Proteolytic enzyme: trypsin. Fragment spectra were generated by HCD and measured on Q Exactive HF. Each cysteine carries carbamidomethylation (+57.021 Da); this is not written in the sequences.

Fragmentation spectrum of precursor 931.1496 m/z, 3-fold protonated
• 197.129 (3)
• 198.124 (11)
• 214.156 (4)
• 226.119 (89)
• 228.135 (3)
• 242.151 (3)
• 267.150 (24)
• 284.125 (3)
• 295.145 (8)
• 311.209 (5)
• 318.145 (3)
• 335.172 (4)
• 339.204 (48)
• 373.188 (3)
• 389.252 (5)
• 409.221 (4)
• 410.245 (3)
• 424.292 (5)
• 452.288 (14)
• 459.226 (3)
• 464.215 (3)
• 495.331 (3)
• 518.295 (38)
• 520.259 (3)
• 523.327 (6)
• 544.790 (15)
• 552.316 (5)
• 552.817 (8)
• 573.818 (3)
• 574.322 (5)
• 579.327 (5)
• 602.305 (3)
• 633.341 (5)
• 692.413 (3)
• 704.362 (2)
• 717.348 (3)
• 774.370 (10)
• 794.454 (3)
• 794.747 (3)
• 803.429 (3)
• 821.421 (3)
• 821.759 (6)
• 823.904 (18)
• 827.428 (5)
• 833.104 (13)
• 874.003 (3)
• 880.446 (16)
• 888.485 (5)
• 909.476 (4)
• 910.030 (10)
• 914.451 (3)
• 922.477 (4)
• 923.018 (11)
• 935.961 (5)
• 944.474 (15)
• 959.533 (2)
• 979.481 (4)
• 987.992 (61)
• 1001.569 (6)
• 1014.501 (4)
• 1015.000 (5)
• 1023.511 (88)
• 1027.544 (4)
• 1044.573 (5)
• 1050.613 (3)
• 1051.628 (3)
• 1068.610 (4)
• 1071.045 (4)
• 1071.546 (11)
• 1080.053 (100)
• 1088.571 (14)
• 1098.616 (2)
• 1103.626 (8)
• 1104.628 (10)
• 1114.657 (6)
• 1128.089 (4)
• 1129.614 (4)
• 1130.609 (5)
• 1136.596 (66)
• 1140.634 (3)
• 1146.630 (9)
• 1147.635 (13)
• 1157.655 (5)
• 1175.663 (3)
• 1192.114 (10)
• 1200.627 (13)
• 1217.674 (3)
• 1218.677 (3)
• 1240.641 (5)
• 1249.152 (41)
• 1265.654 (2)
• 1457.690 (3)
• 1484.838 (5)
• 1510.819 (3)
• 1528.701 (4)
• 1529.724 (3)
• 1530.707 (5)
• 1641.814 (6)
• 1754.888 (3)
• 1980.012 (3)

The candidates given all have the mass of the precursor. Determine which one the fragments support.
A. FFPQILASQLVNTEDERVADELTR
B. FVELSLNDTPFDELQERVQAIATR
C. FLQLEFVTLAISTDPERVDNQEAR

A.

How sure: 0.99
Assignments: int(PQ-CO) at 198.124, int(QI-CO) at 214.156, int(PQ) at 226.119, int(QI) at 242.151, a2+ at 267.150, b2+ at 295.145, int(PQI) at 339.204, int(FPQ) at 373.188, y3+ at 389.252, int(PQIL) at 452.288, y4+ at 518.295, b4+ at 520.259, int(PQILA) at 523.327, y9++ at 544.790, y10++ at 602.305, b5+ at 633.341, y6+ at 704.362, y12++ at 717.348, y13++ at 774.370, y7+ at 803.429, y14++ at 823.904, y22+++ at 833.104, y15++ at 880.446, y16-NH3++ at 935.961, y16++ at 944.474, y8+ at 959.533, y17-NH3++ at 979.481, y17++ at 987.992, y18-H2O++ at 1014.501, y18-NH3++ at 1015.000, y18++ at 1023.511, y9-NH3+ at 1071.546, y9+ at 1088.571, y20-NH3++ at 1128.089, y20++ at 1136.596, y21-NH3++ at 1192.114, y21++ at 1200.627, y22-NH3++ at 1240.641, y22++ at 1249.152, y13-H2O+ at 1529.724, y13-NH3+ at 1530.707